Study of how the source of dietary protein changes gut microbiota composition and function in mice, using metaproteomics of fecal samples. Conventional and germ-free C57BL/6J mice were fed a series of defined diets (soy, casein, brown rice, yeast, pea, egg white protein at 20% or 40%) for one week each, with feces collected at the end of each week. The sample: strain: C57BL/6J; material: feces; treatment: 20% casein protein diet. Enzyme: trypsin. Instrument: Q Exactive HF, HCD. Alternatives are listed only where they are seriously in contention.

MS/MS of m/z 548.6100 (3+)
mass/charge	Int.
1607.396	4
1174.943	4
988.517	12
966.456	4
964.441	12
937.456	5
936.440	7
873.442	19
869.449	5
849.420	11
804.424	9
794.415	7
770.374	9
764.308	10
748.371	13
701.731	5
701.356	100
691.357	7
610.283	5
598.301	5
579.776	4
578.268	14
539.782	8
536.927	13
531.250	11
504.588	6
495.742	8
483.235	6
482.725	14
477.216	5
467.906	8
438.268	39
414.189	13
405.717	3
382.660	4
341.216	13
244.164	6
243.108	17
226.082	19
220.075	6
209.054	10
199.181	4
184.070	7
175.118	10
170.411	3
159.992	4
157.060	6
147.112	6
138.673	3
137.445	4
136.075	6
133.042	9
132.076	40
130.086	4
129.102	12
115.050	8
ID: NQPC[+57.0215]RPPPVC[+57.0215]PPPK (confident)
Molecular formula: C71H114N22O19S2
Monoisotopic mass: 1642.8072 Da
Mass error: +0.6 ppm
Backbone bonds with an ion: 8 of 13
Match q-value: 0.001
Protein match: Small proline-rich protein 2A1 (Sprr2a1, Q9CQK8)
Protein positions: 9-22
Termini: one end was not made by the enzyme
Peak identities:
| m/z | ion |
|---|---|
| 129.102 | y1-H2O |
| 130.086 | y1-NH3 |
| 133.042 | immonium C(cam) |
| 147.112 | y1 |
| 226.082 | b2-NH3 |
| 243.108 | b2 |
| 244.164 | y2 |
| 341.216 | y3 |
| 414.189 | int(PC[+57.0215]R) |
| 438.268 | y4 |
| 467.906 | y12+++ |
| 598.301 | y5 |
| 701.356 | y12++ |
| 794.415 | y7 |
| 988.517 | y9 |